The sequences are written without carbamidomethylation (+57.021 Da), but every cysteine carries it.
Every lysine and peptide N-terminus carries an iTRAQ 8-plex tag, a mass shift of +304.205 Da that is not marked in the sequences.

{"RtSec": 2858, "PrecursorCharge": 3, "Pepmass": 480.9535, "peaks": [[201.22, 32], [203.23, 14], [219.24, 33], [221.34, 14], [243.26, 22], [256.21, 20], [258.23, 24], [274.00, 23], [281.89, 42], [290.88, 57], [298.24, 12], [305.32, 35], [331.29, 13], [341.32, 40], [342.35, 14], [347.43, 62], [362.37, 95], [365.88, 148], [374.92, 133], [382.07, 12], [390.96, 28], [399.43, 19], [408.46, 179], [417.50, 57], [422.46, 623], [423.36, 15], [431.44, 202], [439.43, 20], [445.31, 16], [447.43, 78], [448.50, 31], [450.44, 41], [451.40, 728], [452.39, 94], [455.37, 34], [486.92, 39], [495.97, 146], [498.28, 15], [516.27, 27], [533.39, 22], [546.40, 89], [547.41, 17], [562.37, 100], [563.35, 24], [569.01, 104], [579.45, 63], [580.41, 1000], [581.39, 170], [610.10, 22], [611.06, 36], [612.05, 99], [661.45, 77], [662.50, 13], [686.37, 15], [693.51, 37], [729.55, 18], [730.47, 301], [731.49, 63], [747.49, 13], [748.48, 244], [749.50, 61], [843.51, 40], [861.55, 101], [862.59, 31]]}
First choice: GIADSLEK
ID confidence: high
Modifications: only the fixed ones | Calculated mass: 1439.8445 Da | Error: -4.1 ppm | Matched intensity: 79% | Backbone bonds with an ion: 6 of 7 | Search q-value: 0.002 | Measured neutral mass: 1439.839 Da | Order not fixed by the main ion series: I2-A3
Explained peaks:
- y2++, 290.88
- y3++, 347.43
- b1+, 362.37
- b5-H2O++, 365.88
- b5++, 374.92
- y4++, 390.96
- b6-H2O++, 422.46
- b6++, 431.44
- a2+, 447.43
- y1+, 451.40
- y1+ M+1, 452.39
- b7++, 495.97
- b3+, 546.40
- b3+ M+1, 547.41
- y2-H2O+, 562.37
- y2+, 580.41
- y2+ M+1, 581.39
- b4+, 661.45
- b4+ M+1, 662.50
- y3+, 693.51
- b5-H2O+, 730.47
- b5-H2O+ M+1, 731.49
- b5+, 748.48
- b5+ M+1, 749.50
- b6-H2O+, 843.51
- b6+, 861.55
- b6+ M+1, 862.59

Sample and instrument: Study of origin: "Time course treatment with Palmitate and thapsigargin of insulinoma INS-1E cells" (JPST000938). The sample was sourced from Rattus rattus. Digestion: trypsin. The instrument was LTQ Orbitrap Velos, and the fragmentation method was CID. Low-resolution MS/MS; allow 0.5 m/z on fragment masses.